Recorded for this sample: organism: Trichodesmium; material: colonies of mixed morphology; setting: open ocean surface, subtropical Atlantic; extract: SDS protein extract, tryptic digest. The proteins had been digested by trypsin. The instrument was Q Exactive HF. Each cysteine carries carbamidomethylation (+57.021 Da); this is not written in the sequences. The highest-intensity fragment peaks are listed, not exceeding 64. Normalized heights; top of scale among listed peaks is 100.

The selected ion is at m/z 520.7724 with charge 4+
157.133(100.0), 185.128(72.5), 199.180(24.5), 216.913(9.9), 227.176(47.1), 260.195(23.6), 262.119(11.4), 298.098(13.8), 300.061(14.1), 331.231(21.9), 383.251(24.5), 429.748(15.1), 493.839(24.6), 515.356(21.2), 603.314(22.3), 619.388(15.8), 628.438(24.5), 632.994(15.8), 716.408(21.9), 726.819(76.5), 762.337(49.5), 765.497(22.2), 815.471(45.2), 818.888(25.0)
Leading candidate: LAACCHVTTETAHLAIALK
Reliability: 90%
Not ruled out: -
PTMs: only the fixed ones
Molecular formula: C89H150N26O27S2
Monoisotopic mass: 2079.0605 Da
Mass error: -0.0 ppm
Share of listed intensity explained: 57%
Neutral mass: 2079.060 Da
Stretches of unproven order: L1-A2, A3-A12, L18-K19
Assigned peaks: a2+ (157.133), b2+ (185.128), y2+ (260.195), internal-CH (298.098), y3+ (331.231), y7++ (383.251), y5+ (515.356), y6+ (628.438), b13++ (726.819), y7+ (765.497), b15++ (818.888)